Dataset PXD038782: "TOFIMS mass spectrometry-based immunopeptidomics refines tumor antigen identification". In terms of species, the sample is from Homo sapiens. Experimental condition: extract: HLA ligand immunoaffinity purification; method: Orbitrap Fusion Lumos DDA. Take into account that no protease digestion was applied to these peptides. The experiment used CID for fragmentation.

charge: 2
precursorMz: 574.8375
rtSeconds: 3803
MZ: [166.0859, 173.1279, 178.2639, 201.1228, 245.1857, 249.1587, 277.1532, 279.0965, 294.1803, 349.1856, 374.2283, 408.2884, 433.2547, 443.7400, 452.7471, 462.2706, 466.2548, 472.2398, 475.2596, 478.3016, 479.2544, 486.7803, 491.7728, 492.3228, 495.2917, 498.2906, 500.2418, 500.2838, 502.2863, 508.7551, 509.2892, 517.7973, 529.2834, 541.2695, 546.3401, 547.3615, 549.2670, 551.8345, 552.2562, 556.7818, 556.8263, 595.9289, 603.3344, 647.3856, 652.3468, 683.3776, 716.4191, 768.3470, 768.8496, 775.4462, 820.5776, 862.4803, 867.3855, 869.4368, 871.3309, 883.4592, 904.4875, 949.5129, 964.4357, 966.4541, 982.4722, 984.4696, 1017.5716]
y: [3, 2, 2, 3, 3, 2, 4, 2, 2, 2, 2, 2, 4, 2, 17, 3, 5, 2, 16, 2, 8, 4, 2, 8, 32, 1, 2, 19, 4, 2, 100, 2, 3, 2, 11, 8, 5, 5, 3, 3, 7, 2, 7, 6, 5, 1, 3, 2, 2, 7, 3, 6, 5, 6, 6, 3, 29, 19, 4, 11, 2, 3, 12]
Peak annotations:
| m/z | ion |
|---|---|
| 245.1857 | y2 +LL |
| 374.2283 | y3 +E |
| 502.2863 | y4 +Q |
| 603.3344 | y5 +T |
| 716.4191 | y6 +L |
| 433.2547 | b3 +RYL |
| 546.3401 | b4 +L |
| 647.3856 | b5 +T |
| 775.4462 | b6 +Q |
| 904.4875 | b7 +E |
| 452.7471 | b7++ |
| 1017.5716 | b8 +L |
| 509.2892 | b8++ |
| 443.7400 | b7-H2O++ |
| 500.2838 | b8-H2O++ |
| 249.1587 | internal YL-CO |
| 277.1532 | internal YL |
| 472.2398 | internal LTQE |
Leading candidate: RYLLTQELL (prob. 99%)
Elemental formula: C53H89N13O15 | Calculated mass: 1147.6601 Da | Mass error: +0.3 ppm | Intensity explained: 52% | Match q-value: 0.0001 | From protein: Piezo-type mechanosensitive ion channel component 1 (PIEZO1, Q92508) | Protein positions: 1547-1555 | Protein's organism: Homo sapiens | Measured neutral mass: 1147.660 Da | Stretches of unproven order: R1-L3